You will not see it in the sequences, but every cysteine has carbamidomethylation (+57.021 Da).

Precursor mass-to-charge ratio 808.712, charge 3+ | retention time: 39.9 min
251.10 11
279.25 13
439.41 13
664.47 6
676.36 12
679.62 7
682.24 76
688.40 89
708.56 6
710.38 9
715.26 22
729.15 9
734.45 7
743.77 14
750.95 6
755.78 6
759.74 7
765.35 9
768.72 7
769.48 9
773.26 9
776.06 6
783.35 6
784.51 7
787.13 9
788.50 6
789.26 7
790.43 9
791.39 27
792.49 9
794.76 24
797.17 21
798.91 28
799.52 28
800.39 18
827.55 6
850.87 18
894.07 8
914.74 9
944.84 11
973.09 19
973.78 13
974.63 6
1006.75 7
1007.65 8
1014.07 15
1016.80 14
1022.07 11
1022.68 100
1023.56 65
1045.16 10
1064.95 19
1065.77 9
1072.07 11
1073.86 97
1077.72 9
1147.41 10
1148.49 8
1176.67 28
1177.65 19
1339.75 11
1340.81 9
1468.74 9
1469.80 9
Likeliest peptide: MFGGSGTSSRPSSN[Deamidated]RSYVTTSTR, 40% / MFGGSGTSSRPSSNR[Deamidated]SYVTTSTR, 30% / MFGGSGTSSR[Deamidated]PSSNRSYVTTSTR, 15%
Source protein: Vimentin (Vim, P20152)
Explained peaks, taking the likeliest candidate: 251.10 is a2; 279.25 is b2; 664.47 is y6; 682.24 is b20-18^3; 688.40 is b20^3; 729.15 is y13^2; 750.95 is b22^3; 755.78 is b15^2; 765.35 is y22^3; 790.43 is b16-18^2; 799.52 is b16^2; 827.55 is y7; 850.87 is y15^2; 894.07 is y16^2; 944.84 is y17^2; 973.09 is y18^2; 1007.65 is y19-18^2; 1016.80 is y19^2; 1022.68 is b20-18^2; 1045.16 is y20^2; 1073.86 is y21^2; 1147.41 is y22^2

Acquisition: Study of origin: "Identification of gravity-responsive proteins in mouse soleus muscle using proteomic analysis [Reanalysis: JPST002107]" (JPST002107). The origin of the sample is Mus musculus. Conditions of this sample: strain: C57BL/6J; material: soleus muscle; treatment: hypergravity. enzyme=trypsin. The experiment used LTQ Orbitrap Elite as its mass spectrometer. Fragment masses are of low resolution, good to about 0.5 m/z.